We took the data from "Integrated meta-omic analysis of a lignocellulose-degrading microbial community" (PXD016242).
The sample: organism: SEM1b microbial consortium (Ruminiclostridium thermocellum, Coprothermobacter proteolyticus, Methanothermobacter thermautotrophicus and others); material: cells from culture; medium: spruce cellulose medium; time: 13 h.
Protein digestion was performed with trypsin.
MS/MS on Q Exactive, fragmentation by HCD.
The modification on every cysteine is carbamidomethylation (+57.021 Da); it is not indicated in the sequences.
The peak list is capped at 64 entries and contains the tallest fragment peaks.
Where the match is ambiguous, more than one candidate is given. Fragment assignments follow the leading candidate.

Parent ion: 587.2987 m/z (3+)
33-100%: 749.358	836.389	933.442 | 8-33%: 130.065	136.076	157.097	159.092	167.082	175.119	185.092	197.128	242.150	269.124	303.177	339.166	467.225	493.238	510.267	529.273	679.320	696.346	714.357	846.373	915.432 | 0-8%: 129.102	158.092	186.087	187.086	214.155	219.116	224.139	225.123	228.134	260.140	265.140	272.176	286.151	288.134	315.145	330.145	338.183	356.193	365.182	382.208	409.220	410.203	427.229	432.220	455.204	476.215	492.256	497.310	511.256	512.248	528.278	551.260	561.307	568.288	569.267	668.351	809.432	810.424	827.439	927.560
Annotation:
Imm-Y 136.08
int(PS-28) 157.10
y1-17 158.09
Imm-W 159.09
int(PS-18) 167.08
y1 175.12
int(PS) 185.09
int(NA) 186.09
a2 214.16
b2-18 224.14
b2-17 225.12
int(LN) 228.13
b2 242.15
int(TW-28) 260.14
y4(2+) 265.14
y2-17 286.15
int(TW) 288.13
y2 303.18
b3-18 338.18
b3-17 339.17
b3 356.19
b4-18 409.22
b4-17 410.20
b4 427.23
y3 432.22
y8(2+) 467.23
b5-18 510.27
b5-17 511.26
y4-17 512.25
b5 528.28
y4 529.27
y5-18 568.29
y5-17 569.27
b6-18 696.35
b6 714.36
y6 749.36
b7-18 809.43
b7 827.44
y7 836.39
y8-18 915.43
y8 933.44
Best hit: QLNATWLPSYGPEQR
Confidence: very strong, 99%
Formula: C79H118N22O24
Matched intensity: 79%
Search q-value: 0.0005
Organism: Coprothermobacter proteolyticus
Observed mass: 1758.874 Da
Order taken from the database: Q1-L2, Y10-G11